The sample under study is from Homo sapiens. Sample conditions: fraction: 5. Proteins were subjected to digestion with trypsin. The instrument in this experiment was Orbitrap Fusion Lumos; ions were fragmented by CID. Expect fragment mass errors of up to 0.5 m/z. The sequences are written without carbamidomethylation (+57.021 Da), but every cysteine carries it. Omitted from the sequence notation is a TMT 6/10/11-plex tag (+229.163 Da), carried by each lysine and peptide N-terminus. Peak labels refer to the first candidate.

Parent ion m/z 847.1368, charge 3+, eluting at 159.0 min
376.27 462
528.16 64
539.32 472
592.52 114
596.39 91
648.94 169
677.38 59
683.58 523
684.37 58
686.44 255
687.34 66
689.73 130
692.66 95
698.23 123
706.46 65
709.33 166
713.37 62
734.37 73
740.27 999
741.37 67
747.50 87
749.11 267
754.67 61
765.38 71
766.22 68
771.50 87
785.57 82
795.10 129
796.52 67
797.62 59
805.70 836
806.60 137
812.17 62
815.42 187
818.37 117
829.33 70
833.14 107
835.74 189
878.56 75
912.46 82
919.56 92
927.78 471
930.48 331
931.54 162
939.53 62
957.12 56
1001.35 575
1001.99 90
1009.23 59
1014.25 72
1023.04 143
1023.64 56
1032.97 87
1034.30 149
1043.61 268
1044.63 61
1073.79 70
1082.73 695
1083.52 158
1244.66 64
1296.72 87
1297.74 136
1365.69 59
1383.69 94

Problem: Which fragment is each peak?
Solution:
376.27 y1+ +K
539.32 y2+ +Y
686.44 y3+ +F
815.42 y4+ +E
930.48 y5+ +D
1043.61 y6+ +L
596.39 b4+
709.33 b5+ +L
796.52 b6+ +S
592.52 b9++ +EEE
1296.72 b10+ +L
648.94 b10++
1383.69 b11+ +S
692.66 b11++
749.11 b12++ +L
805.70 b13++ +L
927.78 b15++ +DE
1001.35 b16++ +F
1082.73 b17++ +Y
912.46 y5-H2O+
734.37 y10-H2O++
1365.69 b11-H2O+
683.58 b11-H2O++
1073.79 b17-H2O++
687.34 y3+ iso1
931.54 y5+ iso1
1044.63 y6+ iso1

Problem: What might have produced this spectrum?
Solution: GVPILSEEELSLLDEFYK
Confidence in the match: very strong, 99%

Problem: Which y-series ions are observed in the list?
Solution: y1, y2, y3, y4, y5 and y6.

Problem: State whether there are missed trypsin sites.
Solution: No missed sites.

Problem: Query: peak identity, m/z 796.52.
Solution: At m/z 796.52: b6+, corresponding to the first 6 residues (GVPILS), charge 1+.